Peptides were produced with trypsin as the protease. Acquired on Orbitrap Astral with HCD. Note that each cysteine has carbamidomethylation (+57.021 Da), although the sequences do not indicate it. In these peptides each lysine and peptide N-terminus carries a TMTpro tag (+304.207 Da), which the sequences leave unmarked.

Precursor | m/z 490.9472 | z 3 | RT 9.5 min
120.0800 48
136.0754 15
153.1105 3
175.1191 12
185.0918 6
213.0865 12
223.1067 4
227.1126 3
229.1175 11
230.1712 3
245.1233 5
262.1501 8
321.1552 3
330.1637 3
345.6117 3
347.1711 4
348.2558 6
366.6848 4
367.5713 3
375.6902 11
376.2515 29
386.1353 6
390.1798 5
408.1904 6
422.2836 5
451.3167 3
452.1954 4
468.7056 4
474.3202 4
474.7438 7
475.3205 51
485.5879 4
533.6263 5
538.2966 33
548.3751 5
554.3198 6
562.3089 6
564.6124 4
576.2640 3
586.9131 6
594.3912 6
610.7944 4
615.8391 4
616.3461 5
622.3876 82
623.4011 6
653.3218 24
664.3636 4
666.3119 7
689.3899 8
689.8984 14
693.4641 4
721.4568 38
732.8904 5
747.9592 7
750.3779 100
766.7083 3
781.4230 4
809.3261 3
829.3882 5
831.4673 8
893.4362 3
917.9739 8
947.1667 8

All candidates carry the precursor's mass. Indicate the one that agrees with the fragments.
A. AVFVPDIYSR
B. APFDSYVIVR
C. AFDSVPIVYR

AVFVPDIYSR, choice A. Compare the matched b and y ions: 10 for A, 2 for B and 2 for C.

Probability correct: 0.99
Identified fragments: 120.0800 = F immonium | 136.0754 = Y immonium | 175.1191 = y1 | 185.0918 = int. PD-CO | 213.0865 = int. PD | 229.1175 = int. DI | 245.1233 = y2-NH3 | 262.1501 = y2 | 348.2558 = a1 | 366.6848 = y6-H2O^2 | 375.6902 = y6^2 | 376.2515 = b1 | 408.1904 = y3-NH3 | 475.3205 = b2 | 538.2966 = y4 | 576.2640 = int. PDIYS | 594.3912 = a3 | 622.3876 = b3 | 653.3218 = y5 | 693.4641 = a4 | 721.4568 = b4 | 750.3779 = y6